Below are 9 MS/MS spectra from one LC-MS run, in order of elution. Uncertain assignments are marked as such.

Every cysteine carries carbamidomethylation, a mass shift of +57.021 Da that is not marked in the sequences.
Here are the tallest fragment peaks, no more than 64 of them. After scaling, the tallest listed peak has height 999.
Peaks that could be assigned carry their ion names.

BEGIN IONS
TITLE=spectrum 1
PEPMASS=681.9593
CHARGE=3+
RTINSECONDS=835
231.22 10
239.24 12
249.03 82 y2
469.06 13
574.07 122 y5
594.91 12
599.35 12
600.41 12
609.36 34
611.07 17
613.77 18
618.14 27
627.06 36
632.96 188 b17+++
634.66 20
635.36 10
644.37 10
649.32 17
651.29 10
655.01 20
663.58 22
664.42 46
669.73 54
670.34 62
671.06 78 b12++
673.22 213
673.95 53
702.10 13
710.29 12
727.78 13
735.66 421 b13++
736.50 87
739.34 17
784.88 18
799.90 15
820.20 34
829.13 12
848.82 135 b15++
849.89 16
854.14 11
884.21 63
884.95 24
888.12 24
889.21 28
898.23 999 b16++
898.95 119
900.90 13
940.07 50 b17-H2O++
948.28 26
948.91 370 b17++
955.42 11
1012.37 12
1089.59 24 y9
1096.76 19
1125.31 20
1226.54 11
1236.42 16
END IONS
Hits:
1. NHVDSADSEEKEEPEVTE, high
Cleavages seen: 6 of 17
Precursor neutral mass: 2042.856 Da

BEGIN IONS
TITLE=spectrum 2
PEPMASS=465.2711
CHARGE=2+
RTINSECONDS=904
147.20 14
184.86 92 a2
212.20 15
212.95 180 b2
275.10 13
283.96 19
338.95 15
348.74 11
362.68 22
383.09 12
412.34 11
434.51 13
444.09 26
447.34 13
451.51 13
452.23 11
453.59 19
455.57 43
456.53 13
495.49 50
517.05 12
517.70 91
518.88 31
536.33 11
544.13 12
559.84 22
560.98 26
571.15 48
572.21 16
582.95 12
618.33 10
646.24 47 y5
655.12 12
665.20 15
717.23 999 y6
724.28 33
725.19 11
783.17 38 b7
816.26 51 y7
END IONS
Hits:
1. IVAEEIQK, very high
Cleavages seen: 4 of 7
Precursor neutral mass: 928.528 Da

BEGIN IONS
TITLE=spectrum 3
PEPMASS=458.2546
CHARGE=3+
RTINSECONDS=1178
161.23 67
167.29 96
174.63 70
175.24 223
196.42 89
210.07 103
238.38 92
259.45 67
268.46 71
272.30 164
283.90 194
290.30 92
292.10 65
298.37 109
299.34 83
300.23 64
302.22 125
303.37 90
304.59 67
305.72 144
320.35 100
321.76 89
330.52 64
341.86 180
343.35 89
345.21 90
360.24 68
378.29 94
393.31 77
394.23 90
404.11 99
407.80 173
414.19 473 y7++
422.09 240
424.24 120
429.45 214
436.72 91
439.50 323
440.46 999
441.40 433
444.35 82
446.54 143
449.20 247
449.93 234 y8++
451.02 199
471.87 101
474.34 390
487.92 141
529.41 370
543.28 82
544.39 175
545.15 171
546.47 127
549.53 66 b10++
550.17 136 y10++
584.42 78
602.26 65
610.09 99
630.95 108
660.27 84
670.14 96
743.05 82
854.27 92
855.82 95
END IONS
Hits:
1. (pyro)-QYTVAPVIKNEK, moderate
Precursor neutral mass: 1371.742 Da

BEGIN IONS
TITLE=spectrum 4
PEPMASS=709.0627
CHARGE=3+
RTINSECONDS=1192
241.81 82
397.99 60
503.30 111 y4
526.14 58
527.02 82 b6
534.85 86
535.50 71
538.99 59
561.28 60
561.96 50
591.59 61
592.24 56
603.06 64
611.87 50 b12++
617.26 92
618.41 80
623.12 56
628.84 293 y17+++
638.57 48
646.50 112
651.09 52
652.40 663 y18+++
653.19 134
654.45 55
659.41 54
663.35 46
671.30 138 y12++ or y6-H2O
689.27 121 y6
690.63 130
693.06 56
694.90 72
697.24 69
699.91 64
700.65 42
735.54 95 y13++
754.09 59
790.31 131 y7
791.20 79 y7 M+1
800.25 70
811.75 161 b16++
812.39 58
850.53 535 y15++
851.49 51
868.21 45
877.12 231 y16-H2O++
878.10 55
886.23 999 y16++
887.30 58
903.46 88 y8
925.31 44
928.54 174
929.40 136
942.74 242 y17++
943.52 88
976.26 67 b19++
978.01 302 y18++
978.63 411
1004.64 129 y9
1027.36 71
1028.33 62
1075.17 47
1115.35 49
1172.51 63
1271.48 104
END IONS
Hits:
1. GIAIATEKHEATLTADKVTR, very high
Cleavages seen: 12 of 19
Precursor neutral mass: 2124.166 Da

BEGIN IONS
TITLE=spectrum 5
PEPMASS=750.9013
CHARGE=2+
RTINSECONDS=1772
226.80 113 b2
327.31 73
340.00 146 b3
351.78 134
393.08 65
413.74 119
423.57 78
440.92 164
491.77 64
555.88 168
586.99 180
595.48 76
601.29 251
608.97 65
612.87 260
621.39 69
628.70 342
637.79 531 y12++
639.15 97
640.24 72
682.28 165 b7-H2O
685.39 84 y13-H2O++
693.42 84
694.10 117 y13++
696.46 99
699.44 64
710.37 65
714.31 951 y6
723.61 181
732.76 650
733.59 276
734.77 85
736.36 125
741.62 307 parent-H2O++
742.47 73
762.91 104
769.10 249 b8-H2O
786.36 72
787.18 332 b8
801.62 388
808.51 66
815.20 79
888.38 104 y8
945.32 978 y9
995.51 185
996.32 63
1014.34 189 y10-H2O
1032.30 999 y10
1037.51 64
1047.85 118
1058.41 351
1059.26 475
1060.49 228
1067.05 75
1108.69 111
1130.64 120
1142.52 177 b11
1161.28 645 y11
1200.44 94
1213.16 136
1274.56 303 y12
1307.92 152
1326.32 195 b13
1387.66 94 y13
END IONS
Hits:
1. ILLESGSSPEEALR, very high
Cleavages seen: 9 of 13
Precursor neutral mass: 1499.788 Da

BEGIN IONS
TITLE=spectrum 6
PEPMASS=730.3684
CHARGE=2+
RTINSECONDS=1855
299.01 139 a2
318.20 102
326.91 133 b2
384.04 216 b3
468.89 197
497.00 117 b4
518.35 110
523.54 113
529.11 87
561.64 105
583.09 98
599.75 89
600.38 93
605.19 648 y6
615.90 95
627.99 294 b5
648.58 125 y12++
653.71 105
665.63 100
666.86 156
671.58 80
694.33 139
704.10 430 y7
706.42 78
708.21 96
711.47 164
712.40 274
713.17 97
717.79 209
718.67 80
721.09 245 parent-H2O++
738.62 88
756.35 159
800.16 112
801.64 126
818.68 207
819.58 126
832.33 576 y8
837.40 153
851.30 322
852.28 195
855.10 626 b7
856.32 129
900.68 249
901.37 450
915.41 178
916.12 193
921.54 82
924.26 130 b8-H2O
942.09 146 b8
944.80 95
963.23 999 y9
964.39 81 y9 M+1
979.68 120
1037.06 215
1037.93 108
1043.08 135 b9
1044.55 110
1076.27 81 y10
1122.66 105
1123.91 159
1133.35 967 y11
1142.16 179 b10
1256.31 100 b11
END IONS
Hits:
1. YYGLMQVSTVNGK, very high
Cleavages seen: 11 of 12
Precursor neutral mass: 1458.722 Da

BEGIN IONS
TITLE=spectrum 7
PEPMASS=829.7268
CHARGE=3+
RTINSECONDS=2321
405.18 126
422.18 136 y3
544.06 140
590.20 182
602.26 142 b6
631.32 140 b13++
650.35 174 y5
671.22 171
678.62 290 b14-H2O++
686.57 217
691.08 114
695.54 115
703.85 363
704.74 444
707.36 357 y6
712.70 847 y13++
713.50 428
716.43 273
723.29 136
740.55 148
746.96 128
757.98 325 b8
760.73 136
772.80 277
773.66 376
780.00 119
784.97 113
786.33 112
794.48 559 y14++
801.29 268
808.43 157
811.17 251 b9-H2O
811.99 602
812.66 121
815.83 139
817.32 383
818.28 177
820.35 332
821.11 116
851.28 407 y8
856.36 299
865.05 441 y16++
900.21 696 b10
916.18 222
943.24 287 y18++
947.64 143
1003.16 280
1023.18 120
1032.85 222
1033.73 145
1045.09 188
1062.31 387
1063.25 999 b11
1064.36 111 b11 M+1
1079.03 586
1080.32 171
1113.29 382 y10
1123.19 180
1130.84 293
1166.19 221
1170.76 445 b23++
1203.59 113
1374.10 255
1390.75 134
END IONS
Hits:
1. ALGDNMGVAAYPTIDFGSGEVQM(ox)K, high
Cleavages seen: 11 of 23
Precursor neutral mass: 2486.159 Da

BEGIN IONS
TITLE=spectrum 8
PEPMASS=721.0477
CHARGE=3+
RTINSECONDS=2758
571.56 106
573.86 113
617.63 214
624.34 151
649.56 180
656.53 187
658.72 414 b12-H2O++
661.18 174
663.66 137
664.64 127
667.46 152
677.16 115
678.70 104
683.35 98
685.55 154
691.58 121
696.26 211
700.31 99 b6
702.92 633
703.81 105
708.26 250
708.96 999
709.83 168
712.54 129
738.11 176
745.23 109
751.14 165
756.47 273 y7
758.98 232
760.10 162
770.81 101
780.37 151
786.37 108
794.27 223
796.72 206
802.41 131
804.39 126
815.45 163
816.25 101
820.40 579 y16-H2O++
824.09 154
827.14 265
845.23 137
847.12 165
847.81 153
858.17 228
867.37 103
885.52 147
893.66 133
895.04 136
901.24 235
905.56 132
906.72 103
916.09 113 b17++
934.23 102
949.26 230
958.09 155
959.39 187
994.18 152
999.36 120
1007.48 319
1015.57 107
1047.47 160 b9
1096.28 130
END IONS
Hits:
1. QLDFPVYALGTEANPVDIAK, high
Cleavages seen: 4 of 19
Precursor neutral mass: 2160.121 Da

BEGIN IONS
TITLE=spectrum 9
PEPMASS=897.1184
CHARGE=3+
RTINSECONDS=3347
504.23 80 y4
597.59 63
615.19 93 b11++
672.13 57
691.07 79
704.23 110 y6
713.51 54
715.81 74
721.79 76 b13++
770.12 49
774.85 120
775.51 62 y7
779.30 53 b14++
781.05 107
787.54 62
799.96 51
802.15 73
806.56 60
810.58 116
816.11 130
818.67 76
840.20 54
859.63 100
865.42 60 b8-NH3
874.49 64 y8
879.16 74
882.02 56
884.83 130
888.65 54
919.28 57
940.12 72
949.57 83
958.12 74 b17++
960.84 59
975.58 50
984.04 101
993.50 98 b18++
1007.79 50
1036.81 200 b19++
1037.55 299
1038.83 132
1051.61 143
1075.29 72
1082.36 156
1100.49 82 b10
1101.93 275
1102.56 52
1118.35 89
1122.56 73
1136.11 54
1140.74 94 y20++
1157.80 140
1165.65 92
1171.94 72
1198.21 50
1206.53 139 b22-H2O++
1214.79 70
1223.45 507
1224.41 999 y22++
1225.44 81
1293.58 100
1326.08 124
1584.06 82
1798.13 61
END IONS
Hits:
1. QLPALDDEFAKDVDEEVASLDELK, very high
Cleavages seen: 11 of 23
Precursor neutral mass: 2688.333 Da

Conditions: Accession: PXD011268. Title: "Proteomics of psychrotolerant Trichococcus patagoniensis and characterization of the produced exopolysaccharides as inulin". The sample material stems from Trichococcus patagoniensis. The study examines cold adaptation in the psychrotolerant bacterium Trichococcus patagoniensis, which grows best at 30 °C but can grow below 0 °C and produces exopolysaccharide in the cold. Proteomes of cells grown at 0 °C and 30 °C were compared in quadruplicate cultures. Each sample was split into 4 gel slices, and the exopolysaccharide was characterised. Sample details: strain: DSM 18806T; material: cells; treatment: growth at 0 °C; extract: French press lysate, in-gel tryptic digest; fraction: gel slice b. The protein sample was treated with trypsin for digestion. The fragmentation method was CID, and the measurements were made on LTQ Orbitrap. Fragments were measured at unit resolution, so match them within 0.5 m/z.